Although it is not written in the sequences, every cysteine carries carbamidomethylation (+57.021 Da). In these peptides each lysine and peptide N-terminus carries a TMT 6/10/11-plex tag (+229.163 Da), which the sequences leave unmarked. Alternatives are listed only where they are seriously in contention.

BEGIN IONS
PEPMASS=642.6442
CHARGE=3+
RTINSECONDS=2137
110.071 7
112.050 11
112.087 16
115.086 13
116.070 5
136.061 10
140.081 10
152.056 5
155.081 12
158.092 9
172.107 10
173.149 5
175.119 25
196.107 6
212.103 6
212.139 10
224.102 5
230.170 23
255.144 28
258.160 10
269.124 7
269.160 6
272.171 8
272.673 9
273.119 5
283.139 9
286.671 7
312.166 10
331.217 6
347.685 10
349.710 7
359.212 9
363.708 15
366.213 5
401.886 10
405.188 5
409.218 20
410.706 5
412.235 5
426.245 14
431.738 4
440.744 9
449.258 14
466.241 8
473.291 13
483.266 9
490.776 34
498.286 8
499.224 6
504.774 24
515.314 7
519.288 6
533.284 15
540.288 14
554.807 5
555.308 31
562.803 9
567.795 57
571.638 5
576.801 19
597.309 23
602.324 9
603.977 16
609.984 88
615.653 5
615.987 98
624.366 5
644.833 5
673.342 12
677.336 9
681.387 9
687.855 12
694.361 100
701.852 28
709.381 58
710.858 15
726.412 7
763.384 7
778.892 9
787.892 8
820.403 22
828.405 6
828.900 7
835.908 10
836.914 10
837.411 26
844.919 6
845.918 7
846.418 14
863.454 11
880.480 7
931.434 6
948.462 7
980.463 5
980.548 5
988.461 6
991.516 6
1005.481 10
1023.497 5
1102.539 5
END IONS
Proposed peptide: ERGPGPGQGS[Phospho]PGGGPGPR - almost certain, 99%
Formula: C74[13C]4H126N26[15N]O28P; Calculated monoisotopic mass: 1924.9108 Da; Matched intensity: 61%; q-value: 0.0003; Protein: Probable tRNA (uracil-O(2)-)-methyltransferase (TRMT44, Q8IYL2); Taxon: Homo sapiens; Precursor neutral mass: 1924.911 Da; Order not shown by the fragments: P4-G5, P15-G16
Ions assigned: 112.087 (R-NH3 immonium); 155.081 (internal-GP); 158.092 (y1-NH3); 175.119 (y1); 212.103 (internal-GPG); 230.170 (intact tag); 255.144 (y2-NH3); 258.160 (b2++); 269.124 (internal-PGGG); 272.171 (y2); 283.139 (internal-PGQ); 286.671 (b3++); 312.166 (y3-NH3); 331.217 (a1); 347.685 (y8++); 359.212 (b1); 363.708 (b5++); 409.218 (y4-NH3); 410.706 (y10-H3PO4++); 412.235 (b6++); 426.245 (y4); 431.738 (b7-H2O++); 440.744 (b7++); 466.241 (y5-NH3); 483.266 (y5); 498.286 (b2-NH3); 504.774 (b8++); 515.314 (b2); 533.284 (b9++); 540.288 (y6); 555.308 (b3-NH3); 567.795 (b10-H3PO4++); 597.309 (y7); 609.984 (precursor-H3PO4+++); 644.833 (b12-H3PO4++); 673.342 (b13-H3PO4++); 677.336 (y8-NH3); 694.361 (y8); 701.852 (b14-H3PO4++); 709.381 (b5-NH3); 726.412 (b5); 763.384 (y9-H3PO4); 778.892 (b16-H3PO4++); 820.403 (y10-H3PO4); 863.454 (b7-NH3); 880.480 (b7); 948.462 (y11-H3PO4); 991.516 (b8-NH3); 1005.481 (y12-H3PO4); 1102.539 (y13-H3PO4)

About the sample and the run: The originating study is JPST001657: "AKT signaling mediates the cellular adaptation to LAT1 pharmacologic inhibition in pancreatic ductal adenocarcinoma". Species of origin: Homo sapiens. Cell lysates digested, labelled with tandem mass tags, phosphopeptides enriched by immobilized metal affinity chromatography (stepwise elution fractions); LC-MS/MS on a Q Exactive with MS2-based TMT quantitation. Protein cleavage by trypsin. These spectra were measured on Q Exactive.